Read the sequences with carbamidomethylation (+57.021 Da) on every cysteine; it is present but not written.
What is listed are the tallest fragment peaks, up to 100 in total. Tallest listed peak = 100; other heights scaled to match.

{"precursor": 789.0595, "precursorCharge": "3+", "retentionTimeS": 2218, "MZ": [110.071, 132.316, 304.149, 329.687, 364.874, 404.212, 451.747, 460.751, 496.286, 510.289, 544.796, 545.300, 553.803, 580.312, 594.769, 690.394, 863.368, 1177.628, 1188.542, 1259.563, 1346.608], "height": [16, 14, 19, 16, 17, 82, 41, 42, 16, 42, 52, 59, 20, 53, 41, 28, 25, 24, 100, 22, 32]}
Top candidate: DRPTHLSLVSAPEVEDDSLER
Confidence: 90%
PTMs: none; Matched intensity: 88%; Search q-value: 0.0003; Protein match: ATP-dependent RNA helicase DHX8 (DHX8, Q14562); Position in protein: 368-388; Protein's organism: Homo sapiens; Neutral mass: 2364.157 Da; Residues whose order the peaks leave open: D1-H5, L6-S7, P12-V14, E15-R21
Peaks accounted for:
863.368  y7
1188.542  y10
594.769  y10++
1259.563  y11
1346.608  y12
304.149  b5++
404.212  b7++
460.751  b8++
510.289  b9++
553.803  b10++
1177.628  b11
451.747  b8-H2O++
544.796  b10-H2O++
580.312  b11-H2O++
110.071  imm. H
545.300  b10-H2O++ 13C

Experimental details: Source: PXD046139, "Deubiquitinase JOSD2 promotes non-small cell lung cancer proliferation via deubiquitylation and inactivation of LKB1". The sample material stems from Homo sapiens. Digestion protease: trypsin. Run on Q Exactive Plus, fragmented with HCD.